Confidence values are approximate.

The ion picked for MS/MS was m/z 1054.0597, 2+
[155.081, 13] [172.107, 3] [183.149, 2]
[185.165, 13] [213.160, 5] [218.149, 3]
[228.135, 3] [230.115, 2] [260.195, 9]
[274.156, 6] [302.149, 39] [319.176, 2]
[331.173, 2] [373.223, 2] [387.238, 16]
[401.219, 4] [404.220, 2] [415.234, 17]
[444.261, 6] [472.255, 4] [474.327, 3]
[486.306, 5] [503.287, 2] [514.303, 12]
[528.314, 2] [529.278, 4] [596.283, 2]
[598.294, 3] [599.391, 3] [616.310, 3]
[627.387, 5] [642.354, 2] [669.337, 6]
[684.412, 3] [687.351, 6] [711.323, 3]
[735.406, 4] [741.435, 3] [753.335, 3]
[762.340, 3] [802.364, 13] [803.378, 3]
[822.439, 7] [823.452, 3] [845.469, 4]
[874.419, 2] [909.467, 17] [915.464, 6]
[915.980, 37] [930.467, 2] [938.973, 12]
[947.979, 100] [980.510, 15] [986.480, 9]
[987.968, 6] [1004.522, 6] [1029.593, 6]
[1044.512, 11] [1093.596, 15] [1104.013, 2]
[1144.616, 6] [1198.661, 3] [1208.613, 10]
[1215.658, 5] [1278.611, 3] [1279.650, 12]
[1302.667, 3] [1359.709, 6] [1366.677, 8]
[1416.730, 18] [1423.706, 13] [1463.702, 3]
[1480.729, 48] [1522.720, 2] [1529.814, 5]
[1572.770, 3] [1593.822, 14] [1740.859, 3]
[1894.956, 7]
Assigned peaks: 260.195 is y2 +LK; 474.327 is y4 +TL; 735.406 is y6 +NM(+15.99); 822.439 is y7 +S; 909.467 is y8 +S; 980.510 is y9 +A; 1093.596 is y10 +L; 1208.613 is y11 +D; 1279.650 is y12 +A; 1366.677 is y13 +S; 1423.706 is y14 +G; 1480.729 is y15 +G; 1593.822 is y16 +L; 1740.859 is y17 +F; 1894.956 is y19 +PG; 947.979 is y19++; 1004.522 is y20++ +L; 213.160 is b2 +VL; 514.303 is b5 +PGF; 627.387 is b6 +L; 684.412 is b7 +G; 741.435 is b8 +G; 1198.661 is b13; 845.469 is y8-CH4SO; 1029.593 is y10-CH4SO; 1144.616 is y11-CH4SO; 1215.658 is y12-CH4SO; 1359.709 is y14-CH4SO; 1416.730 is y15-CH4SO; 1463.702 is y15-NH3; 1529.814 is y16-CH4SO; 915.980 is y19-CH4SO++; 938.973 is y19-H2O++; 185.165 is a2; 486.306 is a5; 599.391 is a6; 155.081 is internal PG; 228.135 is internal LGG; 302.149 is internal PGF; 415.234 is internal LPGF; 472.255 is internal PGFLG; 529.278 is internal PGFLGG
Possible peptides: {"VLPGFLGGSADLASSNM(+15.99)TLLK": 0.99}
Modified residues: oxidation on M17
Monoisotopic mass: 2106.1031 Da
Bond coverage: 16 of 20
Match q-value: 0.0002
Observed mass: 2106.105 Da
Residues the ladder does not order: P3-G4, N16-M17, T18-L19, L20-K21

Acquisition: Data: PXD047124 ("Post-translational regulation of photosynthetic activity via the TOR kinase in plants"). Sample from Nicotiana benthamiana. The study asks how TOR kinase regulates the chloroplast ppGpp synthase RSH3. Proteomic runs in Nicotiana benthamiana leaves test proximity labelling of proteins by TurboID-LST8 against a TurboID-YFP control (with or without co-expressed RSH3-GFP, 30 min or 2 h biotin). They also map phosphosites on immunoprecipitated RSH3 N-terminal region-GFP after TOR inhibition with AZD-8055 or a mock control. The digestion used trypsin. Precursors were fragmented using HCD; instrument: Q Exactive.